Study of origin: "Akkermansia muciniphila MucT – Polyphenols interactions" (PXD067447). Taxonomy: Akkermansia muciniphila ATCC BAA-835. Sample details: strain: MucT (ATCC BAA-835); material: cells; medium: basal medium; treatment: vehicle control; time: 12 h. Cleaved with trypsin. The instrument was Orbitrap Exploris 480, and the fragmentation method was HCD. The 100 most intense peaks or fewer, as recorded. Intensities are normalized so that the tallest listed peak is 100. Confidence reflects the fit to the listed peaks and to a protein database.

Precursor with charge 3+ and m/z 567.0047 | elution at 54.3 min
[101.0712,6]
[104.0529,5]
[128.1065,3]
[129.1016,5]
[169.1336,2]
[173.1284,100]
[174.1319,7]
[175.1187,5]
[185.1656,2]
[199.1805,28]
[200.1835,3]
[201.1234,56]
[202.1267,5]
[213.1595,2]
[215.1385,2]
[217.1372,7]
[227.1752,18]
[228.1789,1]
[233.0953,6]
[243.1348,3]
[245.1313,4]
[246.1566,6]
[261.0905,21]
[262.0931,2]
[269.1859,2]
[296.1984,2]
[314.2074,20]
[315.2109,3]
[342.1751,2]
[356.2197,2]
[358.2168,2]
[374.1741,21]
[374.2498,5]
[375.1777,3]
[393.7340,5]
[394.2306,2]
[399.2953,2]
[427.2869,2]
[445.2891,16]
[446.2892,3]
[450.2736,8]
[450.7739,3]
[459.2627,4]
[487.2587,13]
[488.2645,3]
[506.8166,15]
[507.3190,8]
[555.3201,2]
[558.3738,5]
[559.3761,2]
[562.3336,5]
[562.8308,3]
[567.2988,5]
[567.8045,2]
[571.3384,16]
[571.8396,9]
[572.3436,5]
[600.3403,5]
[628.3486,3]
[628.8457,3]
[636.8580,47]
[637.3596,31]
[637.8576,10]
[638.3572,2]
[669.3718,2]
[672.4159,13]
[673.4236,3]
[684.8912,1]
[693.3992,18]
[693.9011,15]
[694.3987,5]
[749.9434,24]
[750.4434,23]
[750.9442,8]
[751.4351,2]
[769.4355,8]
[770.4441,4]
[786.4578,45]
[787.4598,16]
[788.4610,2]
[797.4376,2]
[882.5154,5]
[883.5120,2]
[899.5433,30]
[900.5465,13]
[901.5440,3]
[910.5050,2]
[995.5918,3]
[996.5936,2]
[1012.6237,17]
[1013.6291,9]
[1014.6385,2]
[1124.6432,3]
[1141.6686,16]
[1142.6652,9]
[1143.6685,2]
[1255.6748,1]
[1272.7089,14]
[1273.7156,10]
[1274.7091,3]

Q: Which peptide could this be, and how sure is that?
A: TVLIMELINNIAKAR (0.99)

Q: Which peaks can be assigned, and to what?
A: y1 (175.12), y2 (246.16), y3 (374.25), y4 (445.29), y5 (558.37), y6 (672.42), y7 (786.46), y7²⁺ (393.73), y8 (899.54), y8²⁺ (450.27), y9 (1012.62), y9²⁺ (506.82), y10 (1141.67), y10²⁺ (571.34), y11 (1272.71), y11²⁺ (636.86), y12²⁺ (693.40), y13²⁺ (749.94), b2 (201.12), b3 (314.21), b4 (427.29), y7-NH3 (769.44), y8-NH3 (882.52), y9-NH3 (995.59), y10-NH3 (1124.64), y10-H2O²⁺ (562.33), y11-NH3 (1255.67), y11-NH3²⁺ (628.35), y12-NH3²⁺ (684.89), b3-H2O (296.20), a2 (173.13), a4 (399.30), internal-VL-CO (185.17), internal-LI-CO (199.18), internal-VL (213.16), internal-EL-CO (215.14), internal-IM-CO (217.14), internal-LI (227.18), internal-ME-CO (233.10), internal-EL (243.13), internal-IM (245.13), internal-ME (261.09), internal-INN (342.18), internal-ELI (356.22), internal-LIM (358.22), internal-IME (374.17), internal-LIME (487.26), M immonium (104.05), a2 isotope (174.13), internal-LI-CO isotope (200.18), b2 isotope (202.13), internal-LI isotope (228.18), internal-ME isotope (262.09), b3 isotope (315.21), internal-IME isotope (375.18), y4 isotope (446.29), y8²⁺ isotope (450.77), internal-LIME isotope (488.26), y9²⁺ isotope (507.32), y5 isotope (559.38), y10-H2O²⁺ isotope (562.83), y10²⁺ isotope (571.84), y10²⁺ 2nd isotope (572.34), y11-NH3²⁺ isotope (628.85), y11²⁺ isotope (637.36), y11²⁺ 2nd isotope (637.86), y11²⁺ 3rd isotope (638.36), y6 isotope (673.42), y12²⁺ isotope (693.90), y12²⁺ 2nd isotope (694.40), y13²⁺ isotope (750.44), y13²⁺ 2nd isotope (750.94), y7-NH3 isotope (770.44), y7 isotope (787.46), y7 2nd isotope (788.46), y8-NH3 isotope (883.51), y8 isotope (900.55), y8 2nd isotope (901.54), y9-NH3 isotope (996.59), y9 isotope (1013.63), y9 2nd isotope (1014.64), y10 isotope (1142.67), y10 2nd isotope (1143.67), y11 isotope (1273.72), y11 2nd isotope (1274.71)